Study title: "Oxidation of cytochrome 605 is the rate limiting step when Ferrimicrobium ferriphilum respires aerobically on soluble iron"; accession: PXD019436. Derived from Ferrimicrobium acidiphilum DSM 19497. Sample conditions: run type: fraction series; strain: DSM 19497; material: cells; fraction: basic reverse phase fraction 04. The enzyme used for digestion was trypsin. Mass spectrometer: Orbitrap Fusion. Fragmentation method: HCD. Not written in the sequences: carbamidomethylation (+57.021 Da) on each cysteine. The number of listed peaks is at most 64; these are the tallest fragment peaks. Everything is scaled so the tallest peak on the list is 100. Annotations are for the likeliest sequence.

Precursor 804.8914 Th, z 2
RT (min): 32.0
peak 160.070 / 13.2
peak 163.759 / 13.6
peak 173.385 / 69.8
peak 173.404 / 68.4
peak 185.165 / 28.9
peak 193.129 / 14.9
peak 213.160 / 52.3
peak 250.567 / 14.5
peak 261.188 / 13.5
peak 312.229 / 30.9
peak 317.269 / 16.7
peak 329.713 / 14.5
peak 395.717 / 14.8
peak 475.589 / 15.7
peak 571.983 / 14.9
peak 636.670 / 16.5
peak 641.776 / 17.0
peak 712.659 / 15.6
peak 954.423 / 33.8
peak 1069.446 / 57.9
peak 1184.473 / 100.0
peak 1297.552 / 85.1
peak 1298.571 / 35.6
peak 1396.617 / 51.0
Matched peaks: 954.423 y8 | 1069.446 y9 | 1184.473 y10 | 1297.552 y11 | 1396.617 y12 | 213.160 b2 | 312.229 b3 | 185.165 a2
Peptide: IVVIDN(+0.98)GVEESYDR (90%)
Formula: C69H109N17O27 | Monoisotopic mass: 1607.7679 Da | Explained intensity: 54% | Bonds covered: 5 of 13 | Protein match: N-acetylglucosaminyl-diphospho-decaprenol L-rhamnosyltransferase (wbbL2, A0A0D8FXV2) | Protein positions: 32-45 | Organism: Ferrimicrobium acidiphilum